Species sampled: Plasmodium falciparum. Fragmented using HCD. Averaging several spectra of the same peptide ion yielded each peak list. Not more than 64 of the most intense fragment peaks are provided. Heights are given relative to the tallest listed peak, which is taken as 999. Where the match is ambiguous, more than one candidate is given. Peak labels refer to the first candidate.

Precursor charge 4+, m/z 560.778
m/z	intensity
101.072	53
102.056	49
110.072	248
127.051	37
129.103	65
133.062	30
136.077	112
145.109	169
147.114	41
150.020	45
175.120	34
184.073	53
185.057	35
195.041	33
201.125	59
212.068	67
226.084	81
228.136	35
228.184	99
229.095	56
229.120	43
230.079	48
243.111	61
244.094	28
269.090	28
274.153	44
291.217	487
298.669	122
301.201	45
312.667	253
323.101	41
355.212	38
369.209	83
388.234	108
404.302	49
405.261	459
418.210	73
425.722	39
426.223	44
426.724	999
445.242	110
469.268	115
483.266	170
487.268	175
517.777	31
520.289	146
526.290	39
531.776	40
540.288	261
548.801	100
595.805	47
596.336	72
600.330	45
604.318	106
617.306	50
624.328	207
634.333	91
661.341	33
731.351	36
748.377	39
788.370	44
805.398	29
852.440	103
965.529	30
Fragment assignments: y1 +K[+144.1021] at 291.217, y2 +N at 405.261, y3 +D at 520.289, y4 +N at 634.333, y5 +N at 748.377, y6 +G at 805.398, b1 +[+144.1021]-E at 274.153, b3 +VN at 487.268, b4 +H at 624.328, b4²⁺ at 312.667, b5²⁺ +L at 369.209, b6 +D at 852.440, b6²⁺ at 426.724, b7 +I at 965.529, b7²⁺ at 483.266, b8²⁺ +N at 540.288, b9²⁺ +Q at 604.318, b10²⁺ +N at 661.341, y2-NH3 at 388.234, y4-NH3 at 617.306, y5-NH3 at 731.351, y6-NH3 at 788.370, b2-H2O at 355.212, b6-NH3²⁺ at 418.210, b8-NH3²⁺ at 531.776, b9-NH3²⁺ at 595.805, a4 at 596.336, int LD-CO at 201.125, int IN at 228.136, int NN at 229.095, int LD at 229.120, int ND at 230.079, int NQ at 243.111, imm Q at 101.072, imm E at 102.056, imm H at 110.072, cleaved tag at 145.109
Plausible peptides:
  [+144.1021]-EVNHLDINQNNGNNDNK[+144.1021] | confident
Chemical formula: C85[13C]6H146N30[15N]2O34; Theoretical neutral mass: 2239.0821 Da; Intensity explained: 76%; Bond coverage: 15 of 16; Order taken from the database: V2-N3